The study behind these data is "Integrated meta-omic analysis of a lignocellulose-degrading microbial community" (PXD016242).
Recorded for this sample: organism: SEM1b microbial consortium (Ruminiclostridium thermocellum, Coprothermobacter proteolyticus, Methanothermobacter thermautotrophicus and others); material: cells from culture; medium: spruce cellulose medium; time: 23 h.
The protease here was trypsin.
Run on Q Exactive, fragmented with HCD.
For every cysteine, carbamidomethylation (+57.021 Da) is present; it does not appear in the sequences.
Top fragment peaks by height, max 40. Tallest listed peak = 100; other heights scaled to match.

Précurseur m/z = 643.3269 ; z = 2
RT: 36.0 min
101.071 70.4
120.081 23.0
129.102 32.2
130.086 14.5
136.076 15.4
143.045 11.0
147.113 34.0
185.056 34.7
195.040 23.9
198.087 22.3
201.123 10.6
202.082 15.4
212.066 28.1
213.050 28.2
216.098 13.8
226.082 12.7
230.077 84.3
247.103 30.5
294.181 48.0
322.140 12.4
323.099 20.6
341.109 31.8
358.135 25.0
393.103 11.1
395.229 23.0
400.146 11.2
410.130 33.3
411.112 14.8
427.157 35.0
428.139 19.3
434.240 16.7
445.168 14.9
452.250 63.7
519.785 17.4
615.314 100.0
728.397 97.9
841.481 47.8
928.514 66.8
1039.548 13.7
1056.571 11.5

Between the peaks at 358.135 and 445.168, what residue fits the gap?
Difference 87.033, in line with serine (S) (residue mass 87.032).

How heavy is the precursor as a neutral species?
1284.639 Da, found by subtracting 1.00728 from the m/z and multiplying the difference by 2.

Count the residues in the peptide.
11 residues in total.

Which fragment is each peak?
{"147.113": "y1+", "294.181": "y2+", "395.229": "y3+", "452.250": "y4+", "615.314": "y5+", "728.397": "y6+", "841.481": "y7+", "928.514": "y8+", "1056.571": "y9+", "230.077": "b2+", "358.135": "b3+", "445.168": "b4+", "129.102": "y1-H2O+", "130.086": "y1-NH3+", "434.240": "y4-H2O+", "1039.548": "y9-NH3+", "519.785": "y9-H2O++", "212.066": "b2-H2O+", "213.050": "b2-NH3+", "341.109": "b3-NH3+", "427.157": "b4-H2O+", "428.139": "b4-NH3+", "202.082": "a2+", "198.087": "QS-H2O internal", "201.123": "SI internal", "216.098": "QS internal", "322.140": "YGT internal", "101.071": "immonium Q", "120.081": "immonium F", "136.076": "immonium Y"}

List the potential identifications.
DNQSIIYGTFK - 99%